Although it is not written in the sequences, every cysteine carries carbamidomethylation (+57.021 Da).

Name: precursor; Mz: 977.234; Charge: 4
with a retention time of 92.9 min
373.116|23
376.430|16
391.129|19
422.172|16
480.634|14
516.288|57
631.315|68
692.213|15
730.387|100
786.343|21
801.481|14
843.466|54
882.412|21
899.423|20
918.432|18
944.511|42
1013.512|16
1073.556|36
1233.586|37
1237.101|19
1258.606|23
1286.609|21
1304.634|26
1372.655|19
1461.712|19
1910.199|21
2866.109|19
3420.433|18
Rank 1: QFYTYTLLPAESFFHTVLENSLACETLVDNNLR - good
Modifications: only the fixed ones | Monoisotopic mass: 3904.8982 Da | Explained intensity: 68% | Bonds covered: 8 of 32 | Protein: Xylosyltransferase 2 (XYLT2, Q9H1B5) | Observed mass: 3904.907 Da
Fragment matches: {"internal-CET-H2O": 373.116, "internal-CET": 391.129, "b3-NH3": 422.172, "y4": 516.288, "y5": 631.315, "y6": 730.387, "b6-H2O": 786.343, "y7": 843.466, "b7-H2O": 899.423, "y8": 944.511, "y9": 1073.556, "y10": 1233.586, "y11-H2O": 1286.609, "y11": 1304.634}

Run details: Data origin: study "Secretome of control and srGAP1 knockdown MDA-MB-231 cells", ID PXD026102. The analysed material came from Homo sapiens. Recorded for this sample: strain: MDA-MB-231; material: conditioned medium (secretome); health: breast cancer; time: 48 h conditioning. Proteins were digested with trypsin. Data were collected on Q Exactive HF.